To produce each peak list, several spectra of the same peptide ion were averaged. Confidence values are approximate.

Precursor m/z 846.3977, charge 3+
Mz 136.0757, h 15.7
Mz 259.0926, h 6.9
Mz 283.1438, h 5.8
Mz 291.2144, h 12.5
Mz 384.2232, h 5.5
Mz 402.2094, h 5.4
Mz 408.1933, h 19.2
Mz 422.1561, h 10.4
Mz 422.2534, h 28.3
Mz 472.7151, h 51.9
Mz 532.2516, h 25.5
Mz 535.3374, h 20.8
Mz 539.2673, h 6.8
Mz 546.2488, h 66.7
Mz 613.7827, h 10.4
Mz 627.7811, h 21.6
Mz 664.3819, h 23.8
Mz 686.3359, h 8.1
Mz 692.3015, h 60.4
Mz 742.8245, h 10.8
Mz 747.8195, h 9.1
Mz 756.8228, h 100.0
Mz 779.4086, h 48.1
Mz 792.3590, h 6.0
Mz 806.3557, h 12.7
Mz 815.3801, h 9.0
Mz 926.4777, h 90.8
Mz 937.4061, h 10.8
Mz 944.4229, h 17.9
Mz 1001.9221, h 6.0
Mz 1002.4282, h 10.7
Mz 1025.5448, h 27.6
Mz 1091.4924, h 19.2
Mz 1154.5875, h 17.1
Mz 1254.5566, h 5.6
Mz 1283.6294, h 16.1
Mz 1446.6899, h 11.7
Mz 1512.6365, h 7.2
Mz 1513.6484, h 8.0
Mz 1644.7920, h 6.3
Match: [iTRAQ4plex]-AADHFEEFYEEVFDELMK[iTRAQ4plex] (prob. 99%)
Modifications: an iTRAQ 4-plex tag on the N-terminus and an iTRAQ 4-plex tag on K18
Molecular formula: C111[13C]6H165N23[15N]2O36S
Calculated mass: 2536.1712 Da
Intensity explained: 92%
Bond coverage: 15 of 17
Fragment matches:
291.2144,y1 +K[iTRAQ4plex]
422.2534,y2 +M
535.3374,y3 +L
664.3819,y4 +E
779.4086,y5 +D
926.4777,y6 +F
1025.5448,y7 +V
1154.5875,y8 +E
1283.6294,y9 +E
1446.6899,y10 +Y
402.2094,b3 +[iTRAQ4plex]-AAD
539.2673,b4 +H
686.3359,b5 +F
815.3801,b6 +E
408.1933,b6 2+
944.4229,b7 +E
472.7151,b7 2+
1091.4924,b8 +F
546.2488,b8 2+
1254.5566,b9 +Y
627.7811,b9 2+
692.3015,b10 2+ +E
1512.6365,b11 +E
756.8228,b11 2+
806.3557,b12 2+ +V
937.4061,b14 2+ +FD
1001.9221,b15 2+ +E
747.8195,b11-H2O 2+
259.0926,int EE
422.1561,int YEE
136.0757,immonium Y
1002.4282,b15 2+ 13C
1513.6484,b11 13C

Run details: organism=Plasmodium falciparum. MS2 fragmentation method: HCD.